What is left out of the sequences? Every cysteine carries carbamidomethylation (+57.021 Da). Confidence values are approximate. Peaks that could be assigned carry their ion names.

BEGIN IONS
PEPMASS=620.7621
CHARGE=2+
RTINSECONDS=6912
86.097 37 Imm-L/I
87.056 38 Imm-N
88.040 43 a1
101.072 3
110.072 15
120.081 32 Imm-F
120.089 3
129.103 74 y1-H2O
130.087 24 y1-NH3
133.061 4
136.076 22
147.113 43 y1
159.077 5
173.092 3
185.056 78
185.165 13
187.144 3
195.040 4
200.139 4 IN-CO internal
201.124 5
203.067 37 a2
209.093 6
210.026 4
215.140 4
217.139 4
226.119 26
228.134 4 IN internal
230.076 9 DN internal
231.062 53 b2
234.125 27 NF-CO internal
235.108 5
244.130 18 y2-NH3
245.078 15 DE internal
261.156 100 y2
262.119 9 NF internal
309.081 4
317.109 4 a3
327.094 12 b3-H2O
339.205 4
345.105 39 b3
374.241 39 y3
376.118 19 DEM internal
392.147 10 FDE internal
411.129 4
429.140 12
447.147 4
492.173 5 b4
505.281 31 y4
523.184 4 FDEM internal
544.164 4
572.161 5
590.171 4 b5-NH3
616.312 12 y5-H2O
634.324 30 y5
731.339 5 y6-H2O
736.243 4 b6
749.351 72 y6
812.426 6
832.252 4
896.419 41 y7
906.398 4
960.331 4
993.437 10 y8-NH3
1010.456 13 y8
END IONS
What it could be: {"DDNFDEMINK": "99%"}
Mods: none
Precursor mass error: +1.5 ppm
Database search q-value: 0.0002

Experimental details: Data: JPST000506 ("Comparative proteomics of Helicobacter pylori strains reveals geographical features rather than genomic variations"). Recorded for this sample: organism: Helicobacter pylori. Enzyme used for proteolysis: trypsin.